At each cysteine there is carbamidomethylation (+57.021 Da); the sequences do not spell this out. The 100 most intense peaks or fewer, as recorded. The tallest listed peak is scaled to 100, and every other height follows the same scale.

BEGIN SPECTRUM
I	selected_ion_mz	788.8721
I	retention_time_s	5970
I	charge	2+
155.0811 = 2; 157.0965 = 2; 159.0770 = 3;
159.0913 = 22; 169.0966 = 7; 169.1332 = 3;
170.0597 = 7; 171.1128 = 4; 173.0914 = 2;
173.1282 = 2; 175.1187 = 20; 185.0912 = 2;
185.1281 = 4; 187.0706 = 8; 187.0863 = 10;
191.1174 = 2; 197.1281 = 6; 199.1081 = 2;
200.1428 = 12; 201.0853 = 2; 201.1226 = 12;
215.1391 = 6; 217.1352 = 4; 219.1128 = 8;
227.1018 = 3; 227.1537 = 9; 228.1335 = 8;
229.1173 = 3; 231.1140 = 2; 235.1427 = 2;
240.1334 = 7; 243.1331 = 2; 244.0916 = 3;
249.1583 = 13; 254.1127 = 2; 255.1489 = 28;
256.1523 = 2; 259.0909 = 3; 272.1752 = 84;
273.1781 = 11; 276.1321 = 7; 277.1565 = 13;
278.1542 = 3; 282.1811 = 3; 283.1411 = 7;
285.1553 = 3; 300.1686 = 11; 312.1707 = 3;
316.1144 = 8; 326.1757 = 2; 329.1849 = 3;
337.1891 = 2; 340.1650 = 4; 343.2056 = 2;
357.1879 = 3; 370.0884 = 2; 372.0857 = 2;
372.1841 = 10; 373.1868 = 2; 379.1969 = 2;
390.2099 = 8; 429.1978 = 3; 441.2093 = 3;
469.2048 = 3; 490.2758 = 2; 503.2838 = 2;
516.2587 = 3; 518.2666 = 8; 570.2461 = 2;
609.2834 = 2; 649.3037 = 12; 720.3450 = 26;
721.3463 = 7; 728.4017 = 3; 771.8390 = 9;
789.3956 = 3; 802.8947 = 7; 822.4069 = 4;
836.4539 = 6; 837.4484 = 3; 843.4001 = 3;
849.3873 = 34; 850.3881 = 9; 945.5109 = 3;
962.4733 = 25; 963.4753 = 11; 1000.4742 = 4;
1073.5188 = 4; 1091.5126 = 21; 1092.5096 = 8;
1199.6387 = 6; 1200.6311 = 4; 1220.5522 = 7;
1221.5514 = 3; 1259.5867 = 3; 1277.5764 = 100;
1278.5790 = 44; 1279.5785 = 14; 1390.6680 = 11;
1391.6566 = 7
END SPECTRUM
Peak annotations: 175.1187: y1 +R; 390.2099: y4 +GGT; 518.2666: y5 +Q; 649.3037: y6 +M; 720.3450: y7 +A; 849.3873: y8 +E; 962.4733: y9 +I; 1091.5126: y10 +E; 1220.5522: y11 +E; 1277.5764: y12 +G; 1390.6680: y13 +I; 300.1686: b2 +WI; 357.1879: b3 +G; 272.1752: a2; 159.0770: int. GT; 171.1128: int. IG; 173.0914: int. EA-CO; 187.0706: int. GE; 201.0853: int. EA; 215.1391: int. EI-CO; 243.1331: int. EI; 259.0909: int. EE; 316.1144: int. GEE; 429.1978: int. IGEE; 159.0913: Imm-W; 273.1781: a2 iso1; 721.3463: y7 iso1; 850.3881: y8 iso1; 963.4753: y9 iso1; 1092.5096: y10 iso1; 1221.5514: y11 iso1; 1278.5790: y12 iso1; 1279.5785: y12 iso2
Sequence: WIGEEIEAMQGGTR (99%)
Formula: C67H105N19O23S
Calculated mass: 1575.7351 Da
Matched intensity: 62%
Backbone bonds with an ion: 11 of 13
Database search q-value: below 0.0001
Species: Ruegeria pomeroyi
Precursor neutral mass: 1575.730 Da
Residues the ladder does not order: G11-T13

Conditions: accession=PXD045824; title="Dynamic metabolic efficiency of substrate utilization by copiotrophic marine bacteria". Species in the dataset: Alteromonas macleodii and Ruegeria pomeroyi DSS-3. Sample conditions: strain: DSS-3; material: cells; medium: acetate. Proteins were proteolysed with trypsin. These spectra were measured on Orbitrap Fusion.